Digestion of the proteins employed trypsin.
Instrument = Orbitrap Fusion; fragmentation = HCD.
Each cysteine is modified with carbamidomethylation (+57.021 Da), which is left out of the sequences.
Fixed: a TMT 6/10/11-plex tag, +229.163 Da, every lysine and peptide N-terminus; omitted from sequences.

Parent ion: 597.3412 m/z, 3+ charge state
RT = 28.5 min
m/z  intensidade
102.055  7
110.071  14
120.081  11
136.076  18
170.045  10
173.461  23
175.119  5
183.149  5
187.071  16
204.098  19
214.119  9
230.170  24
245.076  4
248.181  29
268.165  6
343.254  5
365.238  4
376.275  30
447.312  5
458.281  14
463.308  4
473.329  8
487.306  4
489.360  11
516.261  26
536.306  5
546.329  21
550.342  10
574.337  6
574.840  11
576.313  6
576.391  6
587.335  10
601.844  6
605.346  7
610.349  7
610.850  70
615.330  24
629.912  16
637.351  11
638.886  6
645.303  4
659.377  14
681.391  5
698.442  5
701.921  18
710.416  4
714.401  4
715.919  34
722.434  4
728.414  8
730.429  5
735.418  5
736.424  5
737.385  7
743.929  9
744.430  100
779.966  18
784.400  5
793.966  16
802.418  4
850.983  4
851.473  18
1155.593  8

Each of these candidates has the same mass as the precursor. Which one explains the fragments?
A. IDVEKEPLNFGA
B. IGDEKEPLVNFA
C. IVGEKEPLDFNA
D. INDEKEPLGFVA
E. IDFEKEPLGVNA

The answer is IDFEKEPLGVNA, option E. Number of matched b and y ions: 3 for A, 2 for B, 4 for C, 2 for D and 11 for E.

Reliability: secure
Peak identities:
  102.055 Imm-E
  120.081 Imm-F
  187.071 y2-NH3
  204.098 y2
  214.119 int(VN)
  230.170 intact tag
  268.165 int(PLG)
  343.254 b1
  458.281 b2
  487.306 int(EK)
  546.329 b5^2
  587.335 b3-H2O
  601.844 b6-H2O^2
  605.346 b3
  610.850 b6^2
  659.377 b7^2
  715.919 b8^2
  735.418 b9-H2O^2
  744.430 b9^2
  793.966 b10^2
  850.983 b11^2